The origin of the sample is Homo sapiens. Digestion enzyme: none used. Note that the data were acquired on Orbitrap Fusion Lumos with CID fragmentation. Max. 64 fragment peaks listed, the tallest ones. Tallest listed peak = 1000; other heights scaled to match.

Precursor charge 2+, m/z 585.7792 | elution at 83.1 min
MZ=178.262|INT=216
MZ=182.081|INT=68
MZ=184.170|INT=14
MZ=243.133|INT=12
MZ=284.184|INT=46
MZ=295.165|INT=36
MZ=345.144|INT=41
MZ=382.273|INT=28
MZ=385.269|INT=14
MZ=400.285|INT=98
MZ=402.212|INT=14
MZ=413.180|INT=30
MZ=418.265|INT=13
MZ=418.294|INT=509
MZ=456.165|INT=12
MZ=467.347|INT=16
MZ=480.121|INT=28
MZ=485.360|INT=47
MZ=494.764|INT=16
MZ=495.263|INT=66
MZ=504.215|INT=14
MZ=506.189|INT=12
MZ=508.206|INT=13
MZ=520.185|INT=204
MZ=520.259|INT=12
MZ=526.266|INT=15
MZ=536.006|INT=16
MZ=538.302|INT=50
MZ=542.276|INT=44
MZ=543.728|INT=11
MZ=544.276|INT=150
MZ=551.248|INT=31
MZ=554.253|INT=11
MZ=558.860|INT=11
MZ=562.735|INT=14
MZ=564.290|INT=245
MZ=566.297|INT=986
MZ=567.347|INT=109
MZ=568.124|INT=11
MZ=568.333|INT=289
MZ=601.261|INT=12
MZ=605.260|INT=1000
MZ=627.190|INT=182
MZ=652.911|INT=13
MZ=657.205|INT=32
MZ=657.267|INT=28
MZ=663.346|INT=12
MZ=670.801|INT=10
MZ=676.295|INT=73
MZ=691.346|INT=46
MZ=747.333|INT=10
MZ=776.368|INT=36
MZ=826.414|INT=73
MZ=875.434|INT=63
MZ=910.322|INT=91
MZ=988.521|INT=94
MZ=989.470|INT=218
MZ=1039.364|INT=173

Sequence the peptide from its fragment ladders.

The precursor at m/z 585.7792 with charge 2+ has a neutral mass of 1169.544 Da.

For the y series, read from the C-terminus and start from water plus a proton (19.018):
y1 182.081: +163.063 = Y
y2 345.144: +163.063 = Y
y3 508.206: +163.062 = Y
y4 605.260: +97.054 = P
y5 676.295: +71.035 = A
y6 747.333: +71.038 = A
Intact peptide (MH+) less the final y ion: 423.22 = a gap (residues unknown)

Beginning at a proton (1.007), read the b ions from the N-terminus:
b? 495.263: +494.256 = a gap (residues unknown)
b? 566.297: +71.034 = A
b? 663.346: +97.049 = P
b? 826.414: +163.068 = Y
b? 989.470: +163.056 = Y
From the end of the b ladder to the whole peptide (MH+, less water): 163.07 = Y

Result: {423.22}AAPYYY, incomplete where a mass is shown.

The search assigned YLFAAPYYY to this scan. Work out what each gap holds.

423.22 Da is YLF, whose residues add up to 423.216.
The whole peptide comes to 1169.543 Da, against 1169.544 measured.

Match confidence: 99%
Peak labels: 605.260 y4, 566.297 b5, 989.470 b8, 676.295 y5, 826.414 b7, 182.081 y1, 495.263 b4, 538.302 a5, 345.144 y2, 508.206 y3, 663.346 b6, 747.333 y6